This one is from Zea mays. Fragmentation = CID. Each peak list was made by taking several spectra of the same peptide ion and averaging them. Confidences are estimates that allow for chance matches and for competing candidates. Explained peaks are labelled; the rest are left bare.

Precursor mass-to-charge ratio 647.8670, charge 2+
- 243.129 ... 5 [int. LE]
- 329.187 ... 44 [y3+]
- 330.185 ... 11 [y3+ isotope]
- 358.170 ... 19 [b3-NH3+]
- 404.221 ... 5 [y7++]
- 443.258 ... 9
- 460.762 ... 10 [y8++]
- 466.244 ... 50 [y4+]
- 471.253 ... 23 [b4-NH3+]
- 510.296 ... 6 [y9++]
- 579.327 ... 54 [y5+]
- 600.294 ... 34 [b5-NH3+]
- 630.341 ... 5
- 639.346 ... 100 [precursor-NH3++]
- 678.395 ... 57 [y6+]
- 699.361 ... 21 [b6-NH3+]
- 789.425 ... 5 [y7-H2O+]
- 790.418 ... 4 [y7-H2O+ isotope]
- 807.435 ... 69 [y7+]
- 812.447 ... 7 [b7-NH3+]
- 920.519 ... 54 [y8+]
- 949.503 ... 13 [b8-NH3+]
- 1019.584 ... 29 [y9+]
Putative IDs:
1) QFVLEVIHPGR | 0.99
Modified residues: none
Theoretical neutral mass: 1293.7194 Da
Order not shown by the fragments: Q1-F2, P9-R11